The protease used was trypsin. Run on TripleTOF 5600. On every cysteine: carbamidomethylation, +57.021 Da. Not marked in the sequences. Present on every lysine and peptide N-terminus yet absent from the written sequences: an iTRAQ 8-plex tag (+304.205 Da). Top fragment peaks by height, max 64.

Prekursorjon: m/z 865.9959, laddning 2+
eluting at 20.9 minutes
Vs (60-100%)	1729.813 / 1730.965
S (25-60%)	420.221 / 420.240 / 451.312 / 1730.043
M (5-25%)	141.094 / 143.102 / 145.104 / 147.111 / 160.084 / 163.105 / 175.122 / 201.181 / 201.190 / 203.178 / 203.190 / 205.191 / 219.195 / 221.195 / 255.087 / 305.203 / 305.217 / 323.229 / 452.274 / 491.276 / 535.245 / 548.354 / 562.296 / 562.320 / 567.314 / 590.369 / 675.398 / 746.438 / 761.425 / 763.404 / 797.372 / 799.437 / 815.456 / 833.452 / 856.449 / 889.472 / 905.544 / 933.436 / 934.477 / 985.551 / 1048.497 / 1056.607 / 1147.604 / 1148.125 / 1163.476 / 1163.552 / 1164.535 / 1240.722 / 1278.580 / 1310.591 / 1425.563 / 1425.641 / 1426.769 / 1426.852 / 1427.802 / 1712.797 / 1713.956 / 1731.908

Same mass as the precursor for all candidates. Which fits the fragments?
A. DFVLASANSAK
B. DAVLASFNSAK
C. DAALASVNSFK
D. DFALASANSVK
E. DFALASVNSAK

C.

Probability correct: 0.99
Assigned peaks:
ion	m/z
b1	420.240
y1	451.312
b2	491.276
b3	562.320
b4	675.398
b5	746.438
b6-H2O	815.456
b6	833.452
y6	985.551
y7	1056.607
y9	1240.722